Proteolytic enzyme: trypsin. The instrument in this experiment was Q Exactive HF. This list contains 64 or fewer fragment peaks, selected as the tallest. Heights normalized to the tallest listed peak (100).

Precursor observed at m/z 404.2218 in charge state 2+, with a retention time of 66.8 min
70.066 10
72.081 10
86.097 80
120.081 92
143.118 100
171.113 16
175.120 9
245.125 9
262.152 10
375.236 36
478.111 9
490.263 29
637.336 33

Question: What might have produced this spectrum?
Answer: GLFDLSR (secure, 99%)

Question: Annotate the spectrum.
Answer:
ion	m/z
a2+	143.118
immonium F	120.081
immonium L/I	86.097
y3+	375.236
y5+	637.336
y4+	490.263
b2+	171.113
y2+	262.152
y1+	175.120
y2-NH3+	245.125

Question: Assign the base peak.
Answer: Ion: a2+. m/z: 143.118. Corresponds to the first 2 residues (GL), charge 1+, minus CO.

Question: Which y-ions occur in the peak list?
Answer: y1, y2, y3, y4 and y5.

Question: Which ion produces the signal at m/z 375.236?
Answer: The annotation at m/z 375.236 is y3+, which stands for the last 3 residues (LSR), charge 1+.